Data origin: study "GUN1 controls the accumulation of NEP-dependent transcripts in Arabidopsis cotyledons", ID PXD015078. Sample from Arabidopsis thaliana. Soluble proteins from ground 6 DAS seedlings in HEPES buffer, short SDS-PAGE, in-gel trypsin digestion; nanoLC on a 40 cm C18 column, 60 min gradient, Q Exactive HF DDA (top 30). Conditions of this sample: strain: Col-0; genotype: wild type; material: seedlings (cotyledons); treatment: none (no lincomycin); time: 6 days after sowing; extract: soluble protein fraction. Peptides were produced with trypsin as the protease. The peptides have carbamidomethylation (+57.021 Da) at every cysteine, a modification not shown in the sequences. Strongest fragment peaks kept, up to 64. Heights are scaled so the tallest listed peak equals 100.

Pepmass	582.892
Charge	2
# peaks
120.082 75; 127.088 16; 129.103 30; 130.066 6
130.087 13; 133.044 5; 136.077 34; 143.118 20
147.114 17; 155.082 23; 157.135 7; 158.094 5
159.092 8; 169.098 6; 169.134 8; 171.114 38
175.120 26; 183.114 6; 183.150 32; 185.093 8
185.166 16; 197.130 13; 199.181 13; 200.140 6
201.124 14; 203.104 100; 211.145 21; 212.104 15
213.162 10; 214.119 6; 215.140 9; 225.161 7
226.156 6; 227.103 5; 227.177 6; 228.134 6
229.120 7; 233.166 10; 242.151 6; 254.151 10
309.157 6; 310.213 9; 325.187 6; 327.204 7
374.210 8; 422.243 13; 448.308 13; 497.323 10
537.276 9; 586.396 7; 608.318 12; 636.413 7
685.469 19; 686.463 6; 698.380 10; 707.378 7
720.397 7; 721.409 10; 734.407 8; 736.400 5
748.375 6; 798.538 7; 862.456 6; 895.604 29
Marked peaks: 147.11 is y1+ +K | 586.40 is y5+ | 685.47 is y6+ +V | 895.60 is y8+ +PI | 448.31 is y8++ | 171.11 is b2+ +VA | 129.10 is y1-H2O+ | 130.09 is y1-NH3+ | 143.12 is a2+
Likeliest peptide: VAVPIVLNVLK (confidence 99%)
Calculated monoisotopic mass: 1163.7642 Da | Backbone bonds with an ion: 5 of 10 | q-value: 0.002 | Observed mass: 1163.769 Da | Order not fixed by the main ion series: V1-A2, P4-I5, L7-L10